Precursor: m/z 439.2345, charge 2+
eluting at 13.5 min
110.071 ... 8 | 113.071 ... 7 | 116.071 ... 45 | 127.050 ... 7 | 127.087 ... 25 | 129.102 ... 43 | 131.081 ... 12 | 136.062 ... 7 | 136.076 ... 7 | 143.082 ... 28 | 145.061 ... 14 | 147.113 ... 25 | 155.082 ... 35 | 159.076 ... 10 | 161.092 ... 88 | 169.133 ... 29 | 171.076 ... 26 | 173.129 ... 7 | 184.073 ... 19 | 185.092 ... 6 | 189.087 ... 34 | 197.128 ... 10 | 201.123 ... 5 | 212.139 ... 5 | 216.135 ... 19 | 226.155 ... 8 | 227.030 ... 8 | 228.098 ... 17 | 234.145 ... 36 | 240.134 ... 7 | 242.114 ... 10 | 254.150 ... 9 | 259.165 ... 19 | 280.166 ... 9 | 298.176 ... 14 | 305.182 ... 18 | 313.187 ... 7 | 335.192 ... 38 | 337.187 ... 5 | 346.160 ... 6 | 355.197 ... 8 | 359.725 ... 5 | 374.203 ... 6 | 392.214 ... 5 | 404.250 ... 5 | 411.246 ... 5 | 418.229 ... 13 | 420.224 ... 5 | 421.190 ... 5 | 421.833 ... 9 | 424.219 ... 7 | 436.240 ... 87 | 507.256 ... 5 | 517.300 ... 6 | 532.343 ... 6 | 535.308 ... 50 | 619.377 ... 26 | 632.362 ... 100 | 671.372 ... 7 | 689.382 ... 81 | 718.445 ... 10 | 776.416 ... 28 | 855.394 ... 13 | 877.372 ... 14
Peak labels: 147.113: y1 +K; 234.145: y2 +S; 335.192: y3 +T; 436.240: y4 +T; 535.308: y5 +V; 632.362: y6 +P; 689.382: y7 +G; 776.416: y8 +S; 189.087: b2 +TS; 129.102: y1-H2O; 216.135: y2-H2O; 418.229: y4-H2O; 517.300: y5-H2O; 671.372: y7-H2O; 171.076: b2-H2O; 228.098: b3-H2O; 424.219: b5-H2O; 161.092: a2; 127.050: internal SG-H2O; 127.087: internal GP-CO; 145.061: internal SG; 155.082: internal GP; 169.133: internal PV-CO; 173.129: internal VT-CO; 197.128: internal PV; 201.123: internal VT; 242.114: internal SGP; 254.150: internal GPV; 280.166: internal PVT-H2O; 298.176: internal PVT; 355.197: internal GPVT
Putative IDs: {"TSGPVTTSK": "near certain"}
Modified residues: none | Molecular formula: C36H64N10O15 | Theoretical neutral mass: 876.4553 Da | Mass error: -0.9 ppm | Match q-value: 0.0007 | Protein: Huntingtin (HTT, P42858) | Location: 1215-1223 | Taxon: Homo sapiens
Probably co-isolated: GTVSKVTGK (2+), giving 159.076: b2; 305.182: y3; 404.250: y4; 532.343: y5; 619.377: y6; 718.445: y7

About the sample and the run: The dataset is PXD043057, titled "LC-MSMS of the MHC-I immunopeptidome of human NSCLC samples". In terms of species, the sample is from Homo sapiens. Frozen tumor tissue homogenized in CHAPS lysis buffer; MHC I complexes immunoprecipitated with W6/32 antibody beads, acid-eluted, peptides desalted on C18 stage tips; label-free nanoLC-MS/MS (C18, positive mode) on Q Exactive HF or Orbitrap Exploris 480. Sample conditions: material: lung tumor tissue; clinical group: non-small cell lung carcinoma; extract: MHC class I immunoprecipitation (W6/32), eluted peptides. No protease digestion was performed before the peptides were measured.